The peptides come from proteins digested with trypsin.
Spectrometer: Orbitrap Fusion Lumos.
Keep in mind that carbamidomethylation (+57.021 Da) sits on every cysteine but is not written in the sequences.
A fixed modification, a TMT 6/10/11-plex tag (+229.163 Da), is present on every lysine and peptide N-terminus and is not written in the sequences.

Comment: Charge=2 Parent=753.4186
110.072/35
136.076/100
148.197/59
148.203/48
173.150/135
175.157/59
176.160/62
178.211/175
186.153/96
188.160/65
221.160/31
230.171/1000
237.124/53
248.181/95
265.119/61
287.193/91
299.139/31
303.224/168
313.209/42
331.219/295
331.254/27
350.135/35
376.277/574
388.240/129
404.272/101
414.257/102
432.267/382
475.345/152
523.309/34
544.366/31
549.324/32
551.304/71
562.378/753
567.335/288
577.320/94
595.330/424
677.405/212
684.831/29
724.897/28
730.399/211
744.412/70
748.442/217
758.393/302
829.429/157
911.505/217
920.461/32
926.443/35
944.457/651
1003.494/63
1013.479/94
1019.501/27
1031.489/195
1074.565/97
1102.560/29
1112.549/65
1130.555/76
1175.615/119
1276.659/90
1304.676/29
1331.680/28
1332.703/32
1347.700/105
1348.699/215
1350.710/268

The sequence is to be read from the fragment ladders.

Precursor at m/z 753.4186 and 2+, hence neutral mass 1504.823 Da.

y ladder, read from the C-terminal end, beginning with water plus a proton (19.018):
y1 376.277: +357.259 = K(+229.16)
y2 475.345: +99.068 = V
y3 562.378: +87.033 = S
y4 677.405: +115.027 = D
y5 748.442: +71.037 = A
y6 911.505: +163.063 = Y
y7 1074.565: +163.060 = Y
y8 1175.615: +101.050 = T
Step from the last y ion to MH+: 330.21 = T with the terminal +229.16

b ions: N-terminus first, starting mass one proton (1.007):
b1 331.219: +330.212 = T with the terminal +229.16
b2 432.267: +101.048 = T
b3 595.330: +163.063 = Y
b4 758.393: +163.063 = Y
b5 829.429: +71.036 = A
b6 944.457: +115.028 = D
b7 1031.489: +87.032 = S
b8 1130.555: +99.066 = V
Last b ion to MH+ minus water: 357.26 = K(+229.16)

The matched peptide is TTYYADSVK, calculated mass 1504.818 Da.

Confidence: 0.99
What each peak is:
376.277	y_1 +K
475.345	y_2 +V
562.378	y_3 +S
677.405	y_4 +D
748.442	y_5 +A
911.505	y_6 +Y
1074.565	y_7 +Y
1175.615	y_8 +T
331.219	b_1 +T
432.267	b_2 +T
595.330	b_3 +Y
758.393	b_4 +Y
829.429	b_5 +A
944.457	b_6 +D
1031.489	b_7 +S
1130.555	b_8 +V
544.366	y_3-H2O
414.257	b_2-H2O
577.320	b_3-H2O
926.443	b_6-H2O
1013.479	b_7-H2O
1112.549	b_8-H2O
303.224	a_1
404.272	a_2
567.335	a_3
730.399	a_4
1003.494	a_7
1102.560	a_8
744.412	precursor-H2O²⁺
237.124	internal-TY-CO
265.119	internal-TY
350.135	internal-YAD
136.076	imm(Y)
230.171	cleaved tag